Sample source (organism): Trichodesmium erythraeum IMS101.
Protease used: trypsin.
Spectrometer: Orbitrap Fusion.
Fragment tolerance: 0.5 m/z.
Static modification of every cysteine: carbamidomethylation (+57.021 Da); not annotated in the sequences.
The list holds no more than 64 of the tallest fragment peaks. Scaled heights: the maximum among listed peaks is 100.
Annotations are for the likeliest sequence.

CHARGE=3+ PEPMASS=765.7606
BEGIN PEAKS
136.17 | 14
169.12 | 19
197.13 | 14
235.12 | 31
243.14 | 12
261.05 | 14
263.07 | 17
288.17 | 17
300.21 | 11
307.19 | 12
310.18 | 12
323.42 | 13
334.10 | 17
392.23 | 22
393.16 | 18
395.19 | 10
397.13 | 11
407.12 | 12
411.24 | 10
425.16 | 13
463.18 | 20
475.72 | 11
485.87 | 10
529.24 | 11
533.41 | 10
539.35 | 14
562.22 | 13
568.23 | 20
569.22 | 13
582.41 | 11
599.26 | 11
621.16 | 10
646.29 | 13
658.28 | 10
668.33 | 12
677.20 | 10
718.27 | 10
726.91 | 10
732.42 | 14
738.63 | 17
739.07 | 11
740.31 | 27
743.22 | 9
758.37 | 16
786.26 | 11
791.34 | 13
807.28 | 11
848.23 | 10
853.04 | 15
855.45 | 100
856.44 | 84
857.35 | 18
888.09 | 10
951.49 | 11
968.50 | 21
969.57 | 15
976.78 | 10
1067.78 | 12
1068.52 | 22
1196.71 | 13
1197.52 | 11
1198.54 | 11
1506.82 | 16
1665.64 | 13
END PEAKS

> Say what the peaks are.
[(288.17, "y2 +IR"), (758.37, "y6"), (855.45, "y7 +P"), (968.50, "y8 +L"), (1196.71, "y10 +EV"), (599.26, "y10^2+"), (263.07, "b2 +YV"), (392.23, "b3 +E"), (463.18, "b4 +A"), (562.22, "b5 +V"), (951.49, "y8-NH3"), (235.12, "a2"), (969.57, "y8 isotope"), (1197.52, "y10 isotope")]

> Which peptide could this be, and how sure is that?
{"YVEAVPMPVLEVLPLIEDIR": "99%"}

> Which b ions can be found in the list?
b2, b3, b4 and b5.

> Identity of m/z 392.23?
The peak at m/z 392.23 is assigned to b3, which represents the first 3 residues (YVE), charge 1+.

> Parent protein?
Light-independent protochlorophyllide reductase iron-sulfur ATP-binding protein (chlL, Q115L1), residues 191 to 210.